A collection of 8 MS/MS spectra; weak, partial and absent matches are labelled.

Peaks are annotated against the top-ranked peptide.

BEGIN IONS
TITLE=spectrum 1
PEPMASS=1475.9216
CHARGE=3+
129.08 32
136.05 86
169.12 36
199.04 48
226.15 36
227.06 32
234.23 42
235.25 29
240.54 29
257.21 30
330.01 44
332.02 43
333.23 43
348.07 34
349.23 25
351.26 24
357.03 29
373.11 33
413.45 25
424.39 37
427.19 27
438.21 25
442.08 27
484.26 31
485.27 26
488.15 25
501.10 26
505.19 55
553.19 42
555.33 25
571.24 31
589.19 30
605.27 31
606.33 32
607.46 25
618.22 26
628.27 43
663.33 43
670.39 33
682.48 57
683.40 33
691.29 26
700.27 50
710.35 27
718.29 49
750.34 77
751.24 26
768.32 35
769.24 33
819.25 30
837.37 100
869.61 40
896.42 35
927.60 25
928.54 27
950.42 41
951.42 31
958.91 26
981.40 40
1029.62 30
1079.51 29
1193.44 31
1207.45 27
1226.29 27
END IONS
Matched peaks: no ion series assigned
Peptide candidates: no confident match

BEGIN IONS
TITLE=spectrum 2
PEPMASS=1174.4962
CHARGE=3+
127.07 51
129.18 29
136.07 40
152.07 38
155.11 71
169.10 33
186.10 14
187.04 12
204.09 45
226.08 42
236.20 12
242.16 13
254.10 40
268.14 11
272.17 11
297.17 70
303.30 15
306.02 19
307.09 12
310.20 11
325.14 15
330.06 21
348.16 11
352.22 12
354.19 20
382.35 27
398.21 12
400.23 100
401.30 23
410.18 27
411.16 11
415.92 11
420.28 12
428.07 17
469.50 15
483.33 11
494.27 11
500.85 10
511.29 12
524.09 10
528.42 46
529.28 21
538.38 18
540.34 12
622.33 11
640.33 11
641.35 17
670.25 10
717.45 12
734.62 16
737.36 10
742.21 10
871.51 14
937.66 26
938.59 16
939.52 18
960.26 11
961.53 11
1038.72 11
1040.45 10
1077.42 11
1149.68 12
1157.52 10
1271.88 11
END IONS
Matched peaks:
mz,ion
127.07,a(2)
129.18,y(1)-H2O
152.07,y(3)++
155.11,b(2)
186.10,y(2)-H2O
204.09,y(2)
226.08,a(3)
236.20,b(3)-H2O
254.10,b(3)
297.17,a(4)
303.30,y(3)
325.14,b(4)
354.19,a(5)
382.35,b(5) or y(4)-H2O
400.23,y(4)
401.30,y(4) isotope
469.50,y(9)++
483.33,b(6)
511.29,y(5)-NH3
528.42,y(5)
529.28,y(5) isotope
540.34,b(7)
641.35,y(6)
871.51,b(10)
937.66,y(9)
938.59,y(9) isotope
1038.72,y(10)
1149.68,y(11)-H2O or y(32)-H2O+++
Peptide candidates:
1) GPVAGTGEDSESSSKEES[Phospho]DS[Phospho]EEETPAQIKPVGK 0.05
2) GPVAGTGEDSESSSKEESDS[Phospho]EEET[Phospho]PAQIKPVGK 0.05
3) GPVAGTGEDSESSSKEES[Phospho]DSEEET[Phospho]PAQIKPVGK 0.05
4) GPVAGTGEDSESSS[Phospho]KEES[Phospho]DSEEETPAQIKPVGK 0.05
5) anything else 0.80
Localization is not certain.

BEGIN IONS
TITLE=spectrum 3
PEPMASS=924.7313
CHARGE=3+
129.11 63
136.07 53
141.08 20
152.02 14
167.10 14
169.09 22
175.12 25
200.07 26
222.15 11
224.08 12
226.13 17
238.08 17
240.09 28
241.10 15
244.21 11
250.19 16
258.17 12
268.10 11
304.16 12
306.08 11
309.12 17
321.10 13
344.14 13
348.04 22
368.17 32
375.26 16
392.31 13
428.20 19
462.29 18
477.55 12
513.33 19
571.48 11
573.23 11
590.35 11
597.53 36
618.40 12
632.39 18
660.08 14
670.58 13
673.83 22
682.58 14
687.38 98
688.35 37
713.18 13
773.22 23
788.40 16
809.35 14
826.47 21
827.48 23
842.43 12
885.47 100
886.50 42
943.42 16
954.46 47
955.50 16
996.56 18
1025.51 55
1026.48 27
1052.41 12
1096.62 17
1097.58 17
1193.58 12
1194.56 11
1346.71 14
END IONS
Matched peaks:
mz,ion
175.12,y(1)
200.07,b(2)
304.16,y(2)
344.14,y(6)++
368.17,b(4)
375.26,y(3)
392.31,b(8)++
462.29,y(4)
513.33,y(10)-H3PO4++
573.23,y(5)-NH3
590.35,y(5)
597.53,y(12)-H3PO4++ or y(11)++
687.38,y(6)
688.35,y(6) isotope
788.40,y(7)
885.47,y(8)
886.50,y(8) isotope
954.46,y(9)-H3PO4
955.50,y(9)-H3PO4 isotope
1025.51,y(10)-H3PO4
1026.48,y(10)-H3PO4 isotope
1052.41,y(9)
1096.62,y(11)-H3PO4
1193.58,y(12)-H3PO4
1194.56,y(11)
Peptide candidates:
1) AKPAAQSEEETATS[Phospho]PAAS[Phospho]PTPQSAER 0.50
2) AKPAAQS[Phospho]EEETATSPAAS[Phospho]PTPQSAER 0.30
3) AKPAAQSEEETAT[Phospho]SPAAS[Phospho]PTPQSAER 0.15
4) AKPAAQSEEET[Phospho]ATSPAAS[Phospho]PTPQSAER 0.05
Localization is not certain.
Taxon: Mus musculus

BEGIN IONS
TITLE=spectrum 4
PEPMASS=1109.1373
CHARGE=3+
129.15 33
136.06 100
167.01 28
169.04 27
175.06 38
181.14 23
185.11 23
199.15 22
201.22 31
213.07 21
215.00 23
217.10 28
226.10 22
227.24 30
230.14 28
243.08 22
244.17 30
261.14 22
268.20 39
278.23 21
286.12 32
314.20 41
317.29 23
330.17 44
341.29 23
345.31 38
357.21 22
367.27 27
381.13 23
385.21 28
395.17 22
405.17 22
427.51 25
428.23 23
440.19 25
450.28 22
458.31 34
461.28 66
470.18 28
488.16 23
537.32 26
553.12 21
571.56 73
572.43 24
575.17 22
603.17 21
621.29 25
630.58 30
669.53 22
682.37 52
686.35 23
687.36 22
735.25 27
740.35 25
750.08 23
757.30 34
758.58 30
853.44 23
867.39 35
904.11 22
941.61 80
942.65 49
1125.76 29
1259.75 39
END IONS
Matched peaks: no ion series assigned
Peptide candidates: no peptide assigned

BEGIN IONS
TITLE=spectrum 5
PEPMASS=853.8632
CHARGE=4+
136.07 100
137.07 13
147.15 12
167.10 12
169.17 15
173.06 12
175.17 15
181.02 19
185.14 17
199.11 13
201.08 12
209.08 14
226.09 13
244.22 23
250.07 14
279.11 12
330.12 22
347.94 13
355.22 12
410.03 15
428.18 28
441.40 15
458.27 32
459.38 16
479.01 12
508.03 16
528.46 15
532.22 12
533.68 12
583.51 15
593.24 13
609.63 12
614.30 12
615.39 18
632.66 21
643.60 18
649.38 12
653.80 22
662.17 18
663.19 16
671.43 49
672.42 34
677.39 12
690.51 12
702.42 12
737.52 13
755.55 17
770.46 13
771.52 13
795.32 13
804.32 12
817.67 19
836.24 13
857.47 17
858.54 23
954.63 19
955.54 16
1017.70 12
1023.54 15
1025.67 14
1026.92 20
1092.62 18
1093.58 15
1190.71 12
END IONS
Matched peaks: no ion series assigned
Peptide candidates: no peptide assigned

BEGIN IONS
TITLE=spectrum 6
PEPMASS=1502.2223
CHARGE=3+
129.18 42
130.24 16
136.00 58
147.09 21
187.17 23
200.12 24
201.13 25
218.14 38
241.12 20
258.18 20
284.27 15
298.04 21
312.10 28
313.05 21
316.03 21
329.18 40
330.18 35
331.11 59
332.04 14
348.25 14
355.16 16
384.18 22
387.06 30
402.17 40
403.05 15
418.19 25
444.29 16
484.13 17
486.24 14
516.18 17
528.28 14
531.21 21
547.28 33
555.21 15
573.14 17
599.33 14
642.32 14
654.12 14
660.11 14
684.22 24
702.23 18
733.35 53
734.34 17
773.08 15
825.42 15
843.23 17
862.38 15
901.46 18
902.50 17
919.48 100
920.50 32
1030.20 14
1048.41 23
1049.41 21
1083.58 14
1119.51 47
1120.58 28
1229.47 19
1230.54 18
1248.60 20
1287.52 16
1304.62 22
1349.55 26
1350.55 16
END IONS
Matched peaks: no ion series assigned
Peptide candidates: unknown

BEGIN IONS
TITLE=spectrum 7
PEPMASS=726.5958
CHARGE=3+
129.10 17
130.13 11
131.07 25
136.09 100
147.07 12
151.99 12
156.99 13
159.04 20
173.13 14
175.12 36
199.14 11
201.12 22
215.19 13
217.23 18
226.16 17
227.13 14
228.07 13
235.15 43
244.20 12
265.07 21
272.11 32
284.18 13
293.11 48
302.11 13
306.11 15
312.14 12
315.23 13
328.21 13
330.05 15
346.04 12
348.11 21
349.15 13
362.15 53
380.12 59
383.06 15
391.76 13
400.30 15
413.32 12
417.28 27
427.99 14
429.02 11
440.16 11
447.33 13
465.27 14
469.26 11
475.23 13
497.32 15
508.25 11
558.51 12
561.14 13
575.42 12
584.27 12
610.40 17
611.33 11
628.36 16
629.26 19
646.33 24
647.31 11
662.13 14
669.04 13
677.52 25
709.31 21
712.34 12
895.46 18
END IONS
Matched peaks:
mz,ion
131.07,a(2)
159.04,b(2)
175.12,y(1)
235.15,y(4)-H3PO4++
315.23,b(4)-H3PO4 or b(6)++
400.30,y(3)
469.26,y(4)-H3PO4
584.27,y(5)-H3PO4
629.26,b(6)
712.34,y(6)-H3PO4
Peptide candidates:
1) SAS[Phospho]SDTSEELNS[Phospho]QDS[Phospho]PKR 0.40
2) SASS[Phospho]DTSEELNS[Phospho]QDS[Phospho]PKR 0.25
3) SASSDTS[Phospho]EELNS[Phospho]QDS[Phospho]PKR 0.20
4) SASSDT[Phospho]SEELNS[Phospho]QDS[Phospho]PKR 0.10
Localization is not certain.
Taxon: Mus musculus

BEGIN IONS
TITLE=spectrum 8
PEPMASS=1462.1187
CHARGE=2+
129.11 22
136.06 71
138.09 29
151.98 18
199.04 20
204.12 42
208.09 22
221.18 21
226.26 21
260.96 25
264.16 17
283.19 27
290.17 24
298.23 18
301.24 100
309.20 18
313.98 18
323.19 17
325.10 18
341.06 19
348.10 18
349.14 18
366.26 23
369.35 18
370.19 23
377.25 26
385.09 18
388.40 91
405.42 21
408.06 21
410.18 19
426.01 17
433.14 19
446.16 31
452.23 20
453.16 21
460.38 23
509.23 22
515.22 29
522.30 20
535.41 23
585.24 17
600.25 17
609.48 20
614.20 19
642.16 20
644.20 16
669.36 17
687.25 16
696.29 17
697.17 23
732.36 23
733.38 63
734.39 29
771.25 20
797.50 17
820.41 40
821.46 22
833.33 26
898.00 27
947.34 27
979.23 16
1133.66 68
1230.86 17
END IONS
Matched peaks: no ion series assigned
Peptide candidates: unidentified

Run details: Species sampled: Mus musculus. Analysis was carried out on Orbitrap Fusion Lumos. Fragment masses are of low resolution, good to about 0.5 m/z.